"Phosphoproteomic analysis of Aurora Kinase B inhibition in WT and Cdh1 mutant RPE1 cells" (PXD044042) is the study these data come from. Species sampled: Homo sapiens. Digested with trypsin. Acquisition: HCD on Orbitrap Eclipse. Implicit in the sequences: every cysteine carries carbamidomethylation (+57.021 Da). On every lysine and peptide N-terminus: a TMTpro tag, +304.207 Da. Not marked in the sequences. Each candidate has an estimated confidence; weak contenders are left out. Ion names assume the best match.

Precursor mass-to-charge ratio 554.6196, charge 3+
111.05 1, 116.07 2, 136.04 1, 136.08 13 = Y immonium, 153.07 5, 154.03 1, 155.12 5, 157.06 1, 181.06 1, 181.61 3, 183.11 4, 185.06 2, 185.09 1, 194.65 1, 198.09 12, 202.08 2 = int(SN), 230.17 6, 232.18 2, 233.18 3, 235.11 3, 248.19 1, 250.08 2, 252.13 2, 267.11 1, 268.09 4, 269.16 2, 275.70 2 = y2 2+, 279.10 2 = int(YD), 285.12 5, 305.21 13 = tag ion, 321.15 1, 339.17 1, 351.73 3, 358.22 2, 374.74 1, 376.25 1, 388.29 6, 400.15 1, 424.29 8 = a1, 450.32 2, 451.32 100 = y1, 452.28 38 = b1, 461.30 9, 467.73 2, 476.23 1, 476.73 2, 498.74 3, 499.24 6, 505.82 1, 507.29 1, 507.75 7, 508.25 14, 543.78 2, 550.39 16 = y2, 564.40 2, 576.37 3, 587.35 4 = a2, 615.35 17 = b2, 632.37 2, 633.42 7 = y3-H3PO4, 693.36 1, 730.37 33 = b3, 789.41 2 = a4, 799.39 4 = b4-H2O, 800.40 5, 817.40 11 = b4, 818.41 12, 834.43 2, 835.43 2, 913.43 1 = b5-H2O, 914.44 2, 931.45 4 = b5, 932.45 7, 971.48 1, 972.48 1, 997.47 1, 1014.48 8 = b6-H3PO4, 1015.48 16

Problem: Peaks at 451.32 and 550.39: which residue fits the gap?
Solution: The gap comes to 99.07. The residue that fits is valine (V), residue mass 99.07.

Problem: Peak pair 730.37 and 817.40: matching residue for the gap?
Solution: Subtraction gives 87.03, which matches the residue mass of serine (S) (87.03).

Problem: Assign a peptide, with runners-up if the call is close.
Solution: FYDSNT(+79.97)VK (prob. 98%)

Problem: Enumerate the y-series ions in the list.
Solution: y1 and y2.

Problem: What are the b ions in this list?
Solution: b1, b2, b3, b4 and b5.

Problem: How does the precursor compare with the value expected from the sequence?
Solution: The mass error is +0.7 ppm, as the calculated m/z is 554.6192.